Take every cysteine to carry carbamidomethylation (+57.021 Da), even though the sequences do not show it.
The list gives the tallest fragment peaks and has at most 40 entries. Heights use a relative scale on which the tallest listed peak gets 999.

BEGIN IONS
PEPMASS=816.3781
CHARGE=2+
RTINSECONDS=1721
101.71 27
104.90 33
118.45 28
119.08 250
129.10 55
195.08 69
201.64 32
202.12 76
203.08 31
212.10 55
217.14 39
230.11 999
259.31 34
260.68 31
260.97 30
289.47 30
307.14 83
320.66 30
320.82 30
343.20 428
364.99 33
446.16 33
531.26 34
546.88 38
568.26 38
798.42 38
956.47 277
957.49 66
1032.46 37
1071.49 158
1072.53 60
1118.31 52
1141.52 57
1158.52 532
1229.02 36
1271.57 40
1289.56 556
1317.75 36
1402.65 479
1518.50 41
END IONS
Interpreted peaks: [(307.14, "y2 +CK"), (956.47, "y8"), (1071.49, "y9 +D"), (1158.52, "y10 +S"), (1289.56, "y11 +M"), (1402.65, "y12 +L"), (230.11, "b2 +TQ"), (343.20, "b3 +L"), (129.10, "y1-18"), (212.10, "b2-18"), (202.12, "a2")]
Sequence: TQLMSDGTSRFTCK [probable]
Calculated mass: 1630.7443 Da | Mass error: -1.6 ppm | Source protein: Alcohol dehydrogenase 6 (ADH6, P28332) | Observed mass: 1630.742 Da

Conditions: Sample source (organism): Homo sapiens. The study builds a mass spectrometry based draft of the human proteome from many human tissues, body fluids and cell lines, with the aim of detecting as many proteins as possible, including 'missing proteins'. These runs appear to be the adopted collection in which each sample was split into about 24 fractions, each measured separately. The peptides result from digestion with trypsin. Peptides were fragmented with HCD.